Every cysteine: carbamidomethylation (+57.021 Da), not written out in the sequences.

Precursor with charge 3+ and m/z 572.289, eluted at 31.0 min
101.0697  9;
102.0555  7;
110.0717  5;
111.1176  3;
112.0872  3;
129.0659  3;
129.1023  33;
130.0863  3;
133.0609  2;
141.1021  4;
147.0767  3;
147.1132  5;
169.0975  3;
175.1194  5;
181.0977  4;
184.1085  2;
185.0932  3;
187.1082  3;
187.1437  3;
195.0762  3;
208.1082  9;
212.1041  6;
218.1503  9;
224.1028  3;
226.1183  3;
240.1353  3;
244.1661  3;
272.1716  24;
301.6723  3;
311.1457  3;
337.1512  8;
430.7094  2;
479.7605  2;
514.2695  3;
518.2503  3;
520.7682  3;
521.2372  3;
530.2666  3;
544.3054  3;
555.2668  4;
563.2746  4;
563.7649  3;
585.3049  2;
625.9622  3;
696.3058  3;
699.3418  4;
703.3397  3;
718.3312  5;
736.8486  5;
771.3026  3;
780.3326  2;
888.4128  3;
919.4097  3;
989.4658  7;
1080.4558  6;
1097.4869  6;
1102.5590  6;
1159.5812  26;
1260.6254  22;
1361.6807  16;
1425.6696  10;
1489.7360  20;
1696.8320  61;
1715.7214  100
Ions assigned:
* 1159.5812 = y11
* 272.1716 = y2
* 1260.6254 = y12
* 1489.7360 = y14
* 1361.6807 = y13
* 1425.6696 = b14-H2O
* 208.1082 = b2-H2O
* 101.0697 = a1
* 337.1512 = b3-NH3
* 102.0555 = Imm-E
* 1102.5590 = y10
* 175.1194 = y1
* 226.1183 = b2
* 514.2695 = y9-H2O++
* 112.0872 = Imm-R-NH3
* 479.7605 = y8++
Proposed peptides:
  QPQTTGGSQATTREPR, probability 99%
Modifications: none
Chemical formula: C68H115N25O27
Theoretical neutral mass: 1713.8394 Da
Bond coverage: 8 of 15
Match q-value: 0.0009
Protein: Ladinin-1 (Lad1, P57016)
Organism: Mus musculus
Measured neutral mass: 1713.845 Da
Order not shown by the fragments: Q1-P2, G7-S8, Q9-E14

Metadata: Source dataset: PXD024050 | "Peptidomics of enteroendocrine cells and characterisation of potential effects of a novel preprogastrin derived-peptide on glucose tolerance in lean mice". Sample species: Mus musculus. Keep in mind that nobody digested this sample with a protease before measuring it. Acquisition was done on Q Exactive.